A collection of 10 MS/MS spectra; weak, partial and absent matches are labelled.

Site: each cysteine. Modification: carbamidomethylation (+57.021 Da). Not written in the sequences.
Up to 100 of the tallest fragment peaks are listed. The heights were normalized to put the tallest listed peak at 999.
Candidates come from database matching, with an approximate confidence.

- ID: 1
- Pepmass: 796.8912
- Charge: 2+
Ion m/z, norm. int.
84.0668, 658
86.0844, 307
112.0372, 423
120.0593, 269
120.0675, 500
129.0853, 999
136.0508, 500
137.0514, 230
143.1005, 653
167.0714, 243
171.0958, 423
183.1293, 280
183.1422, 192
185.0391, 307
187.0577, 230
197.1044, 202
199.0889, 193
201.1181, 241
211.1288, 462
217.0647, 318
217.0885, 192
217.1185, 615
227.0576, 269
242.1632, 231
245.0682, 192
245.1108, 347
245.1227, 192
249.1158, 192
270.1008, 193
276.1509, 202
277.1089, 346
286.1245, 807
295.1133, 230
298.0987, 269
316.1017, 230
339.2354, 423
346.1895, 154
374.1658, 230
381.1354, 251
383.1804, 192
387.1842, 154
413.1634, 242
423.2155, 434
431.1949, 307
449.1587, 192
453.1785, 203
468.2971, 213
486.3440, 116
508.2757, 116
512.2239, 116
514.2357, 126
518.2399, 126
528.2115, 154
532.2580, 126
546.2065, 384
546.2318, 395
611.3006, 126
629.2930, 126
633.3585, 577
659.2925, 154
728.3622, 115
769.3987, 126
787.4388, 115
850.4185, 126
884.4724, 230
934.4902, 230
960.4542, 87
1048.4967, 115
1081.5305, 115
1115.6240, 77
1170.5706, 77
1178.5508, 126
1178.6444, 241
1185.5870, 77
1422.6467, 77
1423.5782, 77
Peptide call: VADEPFEGDPLKFE (strong, 90%)
Elemental formula: C73H105N15O25 | Error: +17.1 ppm | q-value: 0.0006
Annotated peaks: 423.2155 [y3], 512.2239 [b5], 532.2580 [y9-H2O^2], 633.3585 [y5], 659.2925 [b6], 1081.5305 [y9], 1178.5508 [y10], 1422.6467 [y12]

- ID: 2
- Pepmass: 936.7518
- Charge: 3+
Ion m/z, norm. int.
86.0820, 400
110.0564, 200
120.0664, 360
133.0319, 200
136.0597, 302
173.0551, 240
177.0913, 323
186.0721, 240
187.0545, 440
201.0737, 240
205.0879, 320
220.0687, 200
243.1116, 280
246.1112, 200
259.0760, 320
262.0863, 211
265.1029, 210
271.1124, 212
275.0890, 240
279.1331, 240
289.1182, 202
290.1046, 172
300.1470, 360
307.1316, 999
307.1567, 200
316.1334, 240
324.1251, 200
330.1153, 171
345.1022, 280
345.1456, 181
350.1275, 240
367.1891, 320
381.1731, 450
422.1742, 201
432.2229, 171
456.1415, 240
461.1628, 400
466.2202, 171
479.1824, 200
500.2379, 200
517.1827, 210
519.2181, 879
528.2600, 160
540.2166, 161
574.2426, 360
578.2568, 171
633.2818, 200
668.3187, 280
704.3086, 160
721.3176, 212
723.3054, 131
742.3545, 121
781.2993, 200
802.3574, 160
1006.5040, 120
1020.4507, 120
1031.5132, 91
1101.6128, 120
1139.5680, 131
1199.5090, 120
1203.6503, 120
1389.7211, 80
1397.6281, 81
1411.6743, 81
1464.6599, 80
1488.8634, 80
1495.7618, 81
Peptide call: EYGELMSMEEIVAEGYCIANPDCK (weak, 60%)
Annotated peaks: 422.1742 [y3], 461.1628 [b4-H2O], 479.1824 [b4], 519.2181 [y4], 633.2818 [y5], 704.3086 [y6], 723.3054 [b6], 1464.6599 [b13-H2O]

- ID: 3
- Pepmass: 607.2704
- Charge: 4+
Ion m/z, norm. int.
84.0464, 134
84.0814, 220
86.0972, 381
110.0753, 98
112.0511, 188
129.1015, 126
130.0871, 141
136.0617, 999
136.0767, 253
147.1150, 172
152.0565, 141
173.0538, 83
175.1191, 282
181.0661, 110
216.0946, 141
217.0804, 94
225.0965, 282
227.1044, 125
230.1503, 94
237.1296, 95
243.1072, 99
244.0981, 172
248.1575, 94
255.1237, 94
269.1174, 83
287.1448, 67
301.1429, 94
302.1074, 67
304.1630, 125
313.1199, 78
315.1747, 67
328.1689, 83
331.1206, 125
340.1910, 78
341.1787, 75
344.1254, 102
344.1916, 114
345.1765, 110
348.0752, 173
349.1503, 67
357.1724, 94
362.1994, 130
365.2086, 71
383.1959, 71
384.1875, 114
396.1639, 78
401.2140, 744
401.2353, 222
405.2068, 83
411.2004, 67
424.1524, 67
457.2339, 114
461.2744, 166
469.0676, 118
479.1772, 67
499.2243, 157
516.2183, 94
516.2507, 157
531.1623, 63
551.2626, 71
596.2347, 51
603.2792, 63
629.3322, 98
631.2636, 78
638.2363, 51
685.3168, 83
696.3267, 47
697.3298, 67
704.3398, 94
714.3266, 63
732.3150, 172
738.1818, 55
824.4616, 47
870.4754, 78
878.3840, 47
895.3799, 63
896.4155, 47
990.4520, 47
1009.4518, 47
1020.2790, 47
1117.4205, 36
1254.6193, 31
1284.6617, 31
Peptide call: KGDSQDTYLQSAGDESDLDPER (strong, 90%)
Elemental formula: C98H152N28O44 | Error: +0.3 ppm | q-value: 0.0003
Annotated peaks: 84.0814 [imm K-NH3], 86.0972 [imm L/I], 136.0767 [imm Y], 175.1191 [y1], 304.1630 [y2], 384.1875 [y3-NH3], 401.2140 [y3], 499.2243 [b5-NH3], 516.2507 [b5], 603.2792 [b11-H2O^2], 629.3322 [y5], 631.2636 [b6], 732.3150 [b7], 895.3799 [b8], 990.4520 [b9-H2O]

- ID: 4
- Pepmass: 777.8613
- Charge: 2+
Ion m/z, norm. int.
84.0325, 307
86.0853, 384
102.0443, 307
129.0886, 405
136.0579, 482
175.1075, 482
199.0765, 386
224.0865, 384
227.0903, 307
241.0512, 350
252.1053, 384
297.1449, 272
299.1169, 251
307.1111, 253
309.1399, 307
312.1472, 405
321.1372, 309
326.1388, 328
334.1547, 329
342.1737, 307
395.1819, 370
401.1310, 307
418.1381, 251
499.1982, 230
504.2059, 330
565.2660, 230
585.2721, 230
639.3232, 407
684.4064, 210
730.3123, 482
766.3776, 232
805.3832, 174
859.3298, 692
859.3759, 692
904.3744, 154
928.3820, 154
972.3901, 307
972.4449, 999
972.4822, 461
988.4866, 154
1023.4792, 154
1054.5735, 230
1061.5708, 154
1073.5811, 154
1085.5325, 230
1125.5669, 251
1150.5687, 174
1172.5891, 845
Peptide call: NGGGPSLIECMTYR (strong, 90%)
Elemental formula: C64H103N19O22S2 | Error: +7.3 ppm | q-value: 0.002
Annotated peaks: 565.2660 [b7-H2O], 730.3123 [y5], 859.3298 [y6], 972.4449 [y7], 1085.5325 [y8]

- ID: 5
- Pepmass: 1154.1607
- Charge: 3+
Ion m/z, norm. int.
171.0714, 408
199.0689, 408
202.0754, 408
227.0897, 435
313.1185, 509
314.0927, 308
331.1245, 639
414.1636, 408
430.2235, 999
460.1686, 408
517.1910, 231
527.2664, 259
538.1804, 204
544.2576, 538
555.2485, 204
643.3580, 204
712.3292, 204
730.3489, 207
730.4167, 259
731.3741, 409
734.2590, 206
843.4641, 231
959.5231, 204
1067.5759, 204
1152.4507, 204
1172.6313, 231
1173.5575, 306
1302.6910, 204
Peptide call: NSEESSSSSEDTNNATDTNTSESQDISVNGPEK (weak, 60%)
Annotated peaks: 313.1185 [b3-H2O], 314.0927 [b3-NH3], 331.1245 [b3], 430.2235 [y4], 460.1686 [b4], 843.4641 [y8], 1173.5575 [y11]

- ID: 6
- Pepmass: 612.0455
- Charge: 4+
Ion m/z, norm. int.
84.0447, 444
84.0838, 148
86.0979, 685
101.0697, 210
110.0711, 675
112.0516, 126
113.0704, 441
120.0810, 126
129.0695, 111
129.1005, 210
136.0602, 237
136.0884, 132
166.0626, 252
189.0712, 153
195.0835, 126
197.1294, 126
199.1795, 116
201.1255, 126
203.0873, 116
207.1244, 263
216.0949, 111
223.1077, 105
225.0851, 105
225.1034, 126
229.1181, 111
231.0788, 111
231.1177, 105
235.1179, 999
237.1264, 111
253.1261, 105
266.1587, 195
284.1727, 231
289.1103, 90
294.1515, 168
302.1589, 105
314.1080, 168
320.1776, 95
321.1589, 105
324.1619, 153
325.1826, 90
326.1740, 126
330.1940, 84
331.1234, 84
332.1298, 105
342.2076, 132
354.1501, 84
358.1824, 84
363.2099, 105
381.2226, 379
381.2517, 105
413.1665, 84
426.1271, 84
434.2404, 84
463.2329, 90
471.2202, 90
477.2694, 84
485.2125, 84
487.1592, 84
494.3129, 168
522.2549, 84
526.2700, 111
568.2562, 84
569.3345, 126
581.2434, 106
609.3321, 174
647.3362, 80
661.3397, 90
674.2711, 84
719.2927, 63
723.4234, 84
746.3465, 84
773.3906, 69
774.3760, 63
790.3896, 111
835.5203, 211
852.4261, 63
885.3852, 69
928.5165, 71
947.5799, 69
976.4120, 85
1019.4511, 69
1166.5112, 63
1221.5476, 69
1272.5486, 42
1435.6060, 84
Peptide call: GMM(+15.99)TTVHSYTNDQQILDLPHK (strong, 85%)
Elemental formula: C104H165N29O35S2 | Error: +2.6 ppm | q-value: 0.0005
Annotated peaks: 84.0447 [imm Q-NH3], 86.0979 [imm L/I], 101.0697 [imm Q], 110.0711 [imm H], 189.0712 [b2], 284.1727 [y2], 326.1740 [int(DLP)], 331.1234 [int(TND)], 381.2226 [y3], 463.2329 [int(DLPH)], 494.3129 [y4], 609.3321 [y5], 835.5203 [y7], 976.4120 [b17^2]

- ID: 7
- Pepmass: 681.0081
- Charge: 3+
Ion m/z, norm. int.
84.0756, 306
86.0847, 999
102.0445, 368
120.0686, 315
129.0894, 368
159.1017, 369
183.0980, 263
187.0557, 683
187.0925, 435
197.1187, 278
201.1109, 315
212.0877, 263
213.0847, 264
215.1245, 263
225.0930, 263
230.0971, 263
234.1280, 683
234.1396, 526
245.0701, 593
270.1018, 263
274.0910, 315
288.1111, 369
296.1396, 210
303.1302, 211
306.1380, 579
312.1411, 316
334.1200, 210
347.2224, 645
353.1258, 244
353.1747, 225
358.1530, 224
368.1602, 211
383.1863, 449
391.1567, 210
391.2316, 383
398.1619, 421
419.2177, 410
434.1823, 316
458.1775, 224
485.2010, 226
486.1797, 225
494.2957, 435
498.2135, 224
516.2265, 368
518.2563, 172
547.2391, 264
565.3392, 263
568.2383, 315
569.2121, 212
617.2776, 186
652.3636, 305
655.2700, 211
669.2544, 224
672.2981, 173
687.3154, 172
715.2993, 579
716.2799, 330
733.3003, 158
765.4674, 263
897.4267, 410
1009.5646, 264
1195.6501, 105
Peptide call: QTGESTEISVDELSAFISK (strong, 90%)
Elemental formula: C87H141N21O35 | Error: +6.2 ppm | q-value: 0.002
Annotated peaks: 213.0847 [b2-NH3], 347.2224 [y3], 398.1619 [b4-H2O], 485.2010 [b5-H2O], 486.1797 [b5-NH3], 494.2957 [y4], 565.3392 [y5], 652.3636 [y6], 715.2993 [b7-H2O], 716.2799 [b7-NH3], 733.3003 [b7], 897.4267 [y17-H2O^2]

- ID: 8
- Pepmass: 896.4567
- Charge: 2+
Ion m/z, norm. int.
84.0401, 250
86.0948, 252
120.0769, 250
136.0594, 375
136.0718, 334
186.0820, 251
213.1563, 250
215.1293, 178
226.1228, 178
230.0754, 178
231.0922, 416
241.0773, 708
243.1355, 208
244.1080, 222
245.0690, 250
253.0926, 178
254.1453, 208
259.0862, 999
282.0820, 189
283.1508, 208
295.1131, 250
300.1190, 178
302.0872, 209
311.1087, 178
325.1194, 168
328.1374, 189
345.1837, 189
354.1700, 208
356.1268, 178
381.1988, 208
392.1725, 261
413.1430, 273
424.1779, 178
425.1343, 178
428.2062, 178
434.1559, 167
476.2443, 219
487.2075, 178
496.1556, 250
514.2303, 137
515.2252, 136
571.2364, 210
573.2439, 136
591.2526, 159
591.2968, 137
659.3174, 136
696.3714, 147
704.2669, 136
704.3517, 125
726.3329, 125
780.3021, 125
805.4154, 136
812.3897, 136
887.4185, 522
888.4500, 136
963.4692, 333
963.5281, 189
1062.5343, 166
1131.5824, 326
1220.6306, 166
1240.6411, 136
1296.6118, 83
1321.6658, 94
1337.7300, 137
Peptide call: EELVTASVGTTLDEAEK (strong, 90%)
Elemental formula: C75H126N18O32 | Error: +11.3 ppm | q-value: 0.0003
Annotated peaks: 86.0948 [imm L/I], 241.0773 [b2-H2O], 354.1700 [b3-H2O], 476.2443 [y4], 573.2439 [y5-H2O], 591.2526 [y5], 704.3517 [y6], 805.4154 [y7], 888.4500 [y8-H2O], 963.4692 [y9], 1062.5343 [y10], 1131.5824 [y11-H2O], 1220.6306 [y12], 1321.6658 [y13]

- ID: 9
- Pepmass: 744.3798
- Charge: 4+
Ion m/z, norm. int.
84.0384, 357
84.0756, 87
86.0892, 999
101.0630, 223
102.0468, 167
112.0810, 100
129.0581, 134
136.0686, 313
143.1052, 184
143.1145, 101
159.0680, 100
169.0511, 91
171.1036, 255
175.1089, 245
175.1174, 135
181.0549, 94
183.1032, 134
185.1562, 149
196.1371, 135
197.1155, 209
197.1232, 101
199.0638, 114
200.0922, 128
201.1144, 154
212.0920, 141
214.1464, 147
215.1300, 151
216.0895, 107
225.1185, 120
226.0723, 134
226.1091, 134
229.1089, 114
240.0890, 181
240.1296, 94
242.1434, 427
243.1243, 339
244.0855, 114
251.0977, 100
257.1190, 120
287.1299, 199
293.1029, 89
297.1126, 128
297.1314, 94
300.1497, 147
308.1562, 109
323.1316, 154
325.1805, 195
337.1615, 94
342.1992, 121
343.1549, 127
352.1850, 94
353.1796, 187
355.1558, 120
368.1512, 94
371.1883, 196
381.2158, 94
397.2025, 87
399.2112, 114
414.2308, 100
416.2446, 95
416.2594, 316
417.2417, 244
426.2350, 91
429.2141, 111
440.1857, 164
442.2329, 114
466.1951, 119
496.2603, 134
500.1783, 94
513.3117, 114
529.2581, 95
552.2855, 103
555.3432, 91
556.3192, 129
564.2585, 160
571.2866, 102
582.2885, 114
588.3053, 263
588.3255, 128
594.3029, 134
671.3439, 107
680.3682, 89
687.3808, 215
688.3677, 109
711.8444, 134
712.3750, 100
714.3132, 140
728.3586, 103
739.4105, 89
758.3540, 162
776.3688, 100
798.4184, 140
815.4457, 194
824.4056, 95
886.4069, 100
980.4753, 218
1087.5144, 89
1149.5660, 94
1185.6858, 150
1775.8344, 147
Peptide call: GLEAASAQLEVIQIEGQAADYEDRIER (strong, 90%)
Elemental formula: C126H204N36O47 | Error: +7.4 ppm | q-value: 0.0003
Annotated peaks: 143.1145 [a2], 175.1174 [y1], 287.1299 [y2-NH3], 300.1497 [b3], 353.1796 [b4-H2O], 371.1883 [b4], 414.2308 [a5], 417.2417 [y3], 442.2329 [b5], 529.2581 [b6], 555.3432 [y4-H2O], 556.3192 [y4-NH3], 582.2885 [b7-H2O], 671.3439 [y5-NH3], 688.3677 [y5], 711.8444 [y12^2], 728.3586 [b8], 776.3688 [y13^2], 824.4056 [b9-NH3], 980.4753 [y7], 1775.8344 [y15-NH3]

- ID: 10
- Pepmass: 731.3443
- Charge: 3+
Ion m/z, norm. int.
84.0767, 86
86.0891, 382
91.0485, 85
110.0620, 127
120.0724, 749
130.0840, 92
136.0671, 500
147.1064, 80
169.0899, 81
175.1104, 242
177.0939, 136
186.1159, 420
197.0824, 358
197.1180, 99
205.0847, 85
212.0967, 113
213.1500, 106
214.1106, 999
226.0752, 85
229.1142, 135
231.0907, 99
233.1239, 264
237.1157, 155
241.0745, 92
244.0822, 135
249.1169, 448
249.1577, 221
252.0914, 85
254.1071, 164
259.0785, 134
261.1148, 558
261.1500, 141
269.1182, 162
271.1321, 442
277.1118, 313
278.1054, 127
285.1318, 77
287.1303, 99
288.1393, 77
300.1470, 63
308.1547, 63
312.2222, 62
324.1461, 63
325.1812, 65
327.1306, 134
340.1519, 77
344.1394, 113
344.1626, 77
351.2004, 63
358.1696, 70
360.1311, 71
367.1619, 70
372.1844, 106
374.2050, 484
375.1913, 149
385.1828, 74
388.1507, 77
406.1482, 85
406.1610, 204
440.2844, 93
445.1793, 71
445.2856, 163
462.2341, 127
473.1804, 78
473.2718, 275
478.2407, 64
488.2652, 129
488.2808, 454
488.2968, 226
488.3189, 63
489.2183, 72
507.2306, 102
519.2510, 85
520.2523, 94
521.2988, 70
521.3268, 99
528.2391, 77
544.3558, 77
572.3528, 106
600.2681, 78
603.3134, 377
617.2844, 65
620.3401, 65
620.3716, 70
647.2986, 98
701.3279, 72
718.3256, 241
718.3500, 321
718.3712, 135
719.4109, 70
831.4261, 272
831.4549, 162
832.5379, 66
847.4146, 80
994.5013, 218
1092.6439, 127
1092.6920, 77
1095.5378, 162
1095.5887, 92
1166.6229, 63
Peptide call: FEELYNETATYIDDLAER (strong, 90%)
Elemental formula: C97H142N22O36 | Error: +7.0 ppm | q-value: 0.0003
Annotated peaks: 287.1303 [y2-NH3], 358.1696 [y3-NH3], 375.1913 [y3], 388.1507 [b3-H2O], 406.1610 [b3], 488.2808 [y4], 519.2510 [b4], 603.3134 [y5], 701.3279 [y6-NH3], 718.3256 [y6], 831.4261 [y7], 994.5013 [y8], 1095.5378 [y9]

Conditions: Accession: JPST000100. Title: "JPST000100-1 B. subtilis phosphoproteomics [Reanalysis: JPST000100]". Material from Bacillus subtilis was analysed. Protease: trypsin. For these measurements the instrument was TripleTOF 5600.